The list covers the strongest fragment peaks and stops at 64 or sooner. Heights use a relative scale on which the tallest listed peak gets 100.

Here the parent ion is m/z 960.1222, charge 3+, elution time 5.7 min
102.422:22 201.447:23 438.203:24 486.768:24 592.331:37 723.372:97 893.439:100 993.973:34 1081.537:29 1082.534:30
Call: (tmt)-GFTGMP(ox)GPP(ox)GPP(ox)GPSGESGPAGASGPAGPR (prob. 25%); another sequence or form (prob. 75%)
Marked peaks:
* 1081.537 = y13+
* 592.331 = b4+
* 723.372 = b5+
* 893.439 = b7+
* 1082.534 = y13+ M+1

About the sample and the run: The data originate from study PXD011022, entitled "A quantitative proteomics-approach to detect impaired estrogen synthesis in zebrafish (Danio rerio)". Derived from Danio rerio. Zebrafish were exposed for 21 days to the aromatase inhibitor fadrozole at 0, 0.1, 1 and 10 µg/L in a fish short-term reproduction assay to link aromatase inhibition with reproductive effects. Liver and gonad proteomes of each sex were quantified by TMT-6plex, with the dose groups and replicates pooled into one multiplexed run per tissue. Conditions of this sample: material: testis; time: 21 days exposure. Digestion was done with trypsin. The mass spectrometer was Q Exactive.